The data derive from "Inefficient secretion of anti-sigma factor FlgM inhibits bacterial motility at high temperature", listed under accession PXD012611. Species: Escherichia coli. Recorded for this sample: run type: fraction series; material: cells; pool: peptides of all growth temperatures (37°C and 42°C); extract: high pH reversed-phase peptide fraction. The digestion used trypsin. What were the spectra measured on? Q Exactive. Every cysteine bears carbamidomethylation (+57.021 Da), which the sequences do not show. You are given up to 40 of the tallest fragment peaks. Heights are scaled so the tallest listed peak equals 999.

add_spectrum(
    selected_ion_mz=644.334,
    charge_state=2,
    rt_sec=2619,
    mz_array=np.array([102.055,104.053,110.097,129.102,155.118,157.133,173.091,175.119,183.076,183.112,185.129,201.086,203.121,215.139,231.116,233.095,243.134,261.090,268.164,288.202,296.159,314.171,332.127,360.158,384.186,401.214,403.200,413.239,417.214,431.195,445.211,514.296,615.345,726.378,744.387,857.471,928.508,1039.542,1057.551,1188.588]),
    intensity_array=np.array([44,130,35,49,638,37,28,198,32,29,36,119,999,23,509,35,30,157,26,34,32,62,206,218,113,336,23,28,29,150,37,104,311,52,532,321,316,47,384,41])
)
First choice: VMEAIETLPER
Certainty: 0.99
Mods: none; Theoretical neutral mass: 1286.6540 Da; Intensity explained: 87%; Backbone bonds with an ion: 9 of 10; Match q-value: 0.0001; Source protein: RNA polymerase sigma factor FliA (fliA, P0AEM8); Position in protein: 182-192; Precursor neutral mass: 1286.653 Da
Ions assigned:
175.12 → y1
401.21 → y3
514.30 → y4
615.35 → y5
744.39 → y6
857.47 → y7
928.51 → y8
1057.55 → y9
1188.59 → y10
231.12 → b2
360.16 → b3
431.20 → b4
384.19 → y3-NH3
726.38 → y6-H2O
1039.54 → y9-H2O
203.12 → a2
403.20 → a4
157.13 → internal-AI-CO
173.09 → internal-EA-CO
183.08 → internal-EA-H2O
185.13 → internal-AI
201.09 → internal-EA
215.14 → internal-TL
233.10 → internal-ME-CO
243.13 → internal-IE
261.09 → internal-ME
296.16 → internal-EAI-H2O
314.17 → internal-EAI
332.13 → internal-MEA
445.21 → internal-MEAI
102.06 → Imm-E
104.05 → Imm-M